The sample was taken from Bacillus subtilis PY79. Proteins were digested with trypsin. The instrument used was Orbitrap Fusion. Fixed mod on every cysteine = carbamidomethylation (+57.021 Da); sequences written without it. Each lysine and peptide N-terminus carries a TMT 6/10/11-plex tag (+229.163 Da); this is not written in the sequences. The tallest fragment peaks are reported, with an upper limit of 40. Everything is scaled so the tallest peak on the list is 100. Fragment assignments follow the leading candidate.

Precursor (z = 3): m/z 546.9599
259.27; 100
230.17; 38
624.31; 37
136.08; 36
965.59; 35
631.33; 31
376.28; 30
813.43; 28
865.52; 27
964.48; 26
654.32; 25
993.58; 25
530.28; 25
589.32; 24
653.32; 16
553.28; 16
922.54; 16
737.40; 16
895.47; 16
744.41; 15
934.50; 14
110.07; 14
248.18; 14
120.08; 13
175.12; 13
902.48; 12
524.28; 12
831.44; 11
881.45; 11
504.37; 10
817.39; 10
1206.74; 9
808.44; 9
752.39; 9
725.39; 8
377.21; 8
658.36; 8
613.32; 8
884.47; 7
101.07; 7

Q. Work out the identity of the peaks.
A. 101.07 is immonium Q, 136.08 is immonium Y, 175.12 is y1, 230.17 is cleaved tag, 530.28 is b3, 553.28 is y4, 613.32 is b4-H2O, 624.31 is y5, 631.33 is b4, 737.40 is y6, 744.41 is b5, 808.44 is y7, 813.43 is b6-H2O, 831.44 is b6, 884.47 is b7-H2O, 895.47 is y8, 902.48 is b7

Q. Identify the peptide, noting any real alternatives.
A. QGDTLSAIASQYR
Chance of being right: 0.99

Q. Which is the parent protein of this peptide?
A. Cortical fragment-lytic enzyme (sleL, P37531), residues 8 to 20 (other genes whose proteins hold it: 1).

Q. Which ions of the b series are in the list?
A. b3, b4, b5, b6 and b7.

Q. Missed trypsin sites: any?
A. No, none.

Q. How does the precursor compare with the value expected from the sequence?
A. The calculated m/z comes out at 546.9598, for an error of +0.2 ppm.